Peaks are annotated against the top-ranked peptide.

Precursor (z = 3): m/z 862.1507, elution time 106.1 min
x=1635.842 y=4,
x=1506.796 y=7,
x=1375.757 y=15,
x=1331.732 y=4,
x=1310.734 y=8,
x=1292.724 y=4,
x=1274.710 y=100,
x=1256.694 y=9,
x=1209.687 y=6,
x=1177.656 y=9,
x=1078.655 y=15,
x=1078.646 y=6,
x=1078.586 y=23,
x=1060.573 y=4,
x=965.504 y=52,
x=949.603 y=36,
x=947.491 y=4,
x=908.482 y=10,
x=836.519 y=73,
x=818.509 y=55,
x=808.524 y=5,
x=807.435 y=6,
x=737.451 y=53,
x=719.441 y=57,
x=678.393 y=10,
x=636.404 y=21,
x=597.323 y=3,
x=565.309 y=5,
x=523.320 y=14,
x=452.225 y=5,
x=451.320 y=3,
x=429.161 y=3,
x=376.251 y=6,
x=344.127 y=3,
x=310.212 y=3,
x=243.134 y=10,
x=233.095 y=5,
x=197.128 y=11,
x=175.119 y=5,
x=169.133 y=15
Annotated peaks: 175.119 -> y1+ | 452.225 -> y3+ | 565.309 -> y4+ | 678.393 -> y5+ | 807.435 -> y6+ | 908.482 -> y7+ | 965.504 -> y8+ | 1078.586 -> y9+ | 1177.656 -> y10+ | 1274.710 -> y11+ | 1375.757 -> y12+ | 1506.796 -> y13+ | 1635.842 -> y14+ | 376.251 -> b1+ | 523.320 -> b2+ | 636.404 -> b3+ | 737.451 -> b4+ | 836.519 -> b5+ | 949.603 -> b6+ | 1078.646 -> b7+ | 1209.687 -> b8+ | 1310.734 -> b9+ | 947.491 -> y8-H2O+ | 1060.573 -> y9-H2O+ | 1256.694 -> y11-H2O+ | 719.441 -> b4-H2O+ | 818.509 -> b5-H2O+ | 1292.724 -> b9-H2O+ | 808.524 -> a5+ | 169.133 -> internal PV-CO | 197.128 -> internal PV | 233.095 -> internal MT | 243.134 -> internal LE | 310.212 -> internal PVL | 597.323 -> internal PVLGTE
Ranking:
#1 (tmtpro)-AFITVLEMTPVLGTEIINYR - almost certain
Modified residues: a TMTpro tag on the N-terminus
Monoisotopic mass: 2583.4307 Da
Backbone bonds with an ion: 18 of 19
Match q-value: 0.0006
Protein match: Gephyrin (Gphn, Q03555)
Precursor neutral mass: 2583.430 Da

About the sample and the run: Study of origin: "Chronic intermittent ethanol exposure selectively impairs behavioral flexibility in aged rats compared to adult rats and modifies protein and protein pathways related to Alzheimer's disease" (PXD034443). Species of origin: Rattus norvegicus. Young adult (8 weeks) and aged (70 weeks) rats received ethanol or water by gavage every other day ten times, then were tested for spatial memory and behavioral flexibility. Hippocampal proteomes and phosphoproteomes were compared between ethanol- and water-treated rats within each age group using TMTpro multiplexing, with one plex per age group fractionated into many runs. The sample: material: hippocampus; time: aged (70 weeks old at start); tmt mix: ethanol gavage and water gavage rats; fraction: 19. Proteolysis was carried out with trypsin. Instrument of acquisition: Q Exactive HF.